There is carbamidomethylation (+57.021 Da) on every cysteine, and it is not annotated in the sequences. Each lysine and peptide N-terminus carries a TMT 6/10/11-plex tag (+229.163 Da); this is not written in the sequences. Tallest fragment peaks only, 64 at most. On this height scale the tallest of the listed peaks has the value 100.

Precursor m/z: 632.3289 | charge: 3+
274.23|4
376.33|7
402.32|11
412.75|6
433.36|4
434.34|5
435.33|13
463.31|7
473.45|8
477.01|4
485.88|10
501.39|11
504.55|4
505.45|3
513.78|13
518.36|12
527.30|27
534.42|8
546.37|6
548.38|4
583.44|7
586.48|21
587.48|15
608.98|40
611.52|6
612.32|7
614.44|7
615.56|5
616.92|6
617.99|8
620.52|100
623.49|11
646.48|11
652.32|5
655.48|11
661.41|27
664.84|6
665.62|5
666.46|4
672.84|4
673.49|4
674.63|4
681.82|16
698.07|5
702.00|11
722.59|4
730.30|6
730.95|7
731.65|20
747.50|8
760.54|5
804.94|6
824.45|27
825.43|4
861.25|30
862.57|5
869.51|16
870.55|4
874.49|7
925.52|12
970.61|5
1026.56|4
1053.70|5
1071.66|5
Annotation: 274.23 [y2] | 402.32 [y3] | 412.75 [y6++] | 435.33 [b5++] | 463.31 [y7++] | 485.88 [b6++] | 501.39 [y4] | 513.78 [y8++] | 527.30 [b7-H2O++] | 586.48 [b3] | 608.98 [b8-H2O++] | 617.99 [b8++] | 646.48 [y10-H2O++] | 655.48 [y10++ or a4] | 661.41 [y5] | 747.50 [b10++] | 824.45 [y6] | 825.43 [y6 13C] | 861.25 [b12++] | 869.51 [b5] | 870.55 [b5 13C] | 925.52 [y7] | 970.61 [b6] | 1026.56 [y8] | 1071.66 [b7]
Proposed peptide: NLEPWTTYCVQVR - confident, 99%
Chemical formula: C82[13C]4H132N21[15N]O24S
Monoisotopic mass: 1893.9610 Da
Precursor mass error: +2.0 ppm
Bonds covered: 9 of 12
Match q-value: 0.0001

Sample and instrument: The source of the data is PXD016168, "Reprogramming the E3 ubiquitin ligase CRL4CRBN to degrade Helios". Taxon: Homo sapiens. Sample details: run type: fraction series; strain: Jurkat; material: cells; health: T-cell acute lymphoblastic leukemia cell line; time: 4 hours; tmt channels: vehicle (DMSO) x3, ALV1 1 µM, ALV2 1 µM; fraction: 11. The proteins had been digested by trypsin. The fragmentation method was CID, and the measurements were made on Orbitrap Fusion Lumos. MS2 resolution: low (0.5 m/z tolerance).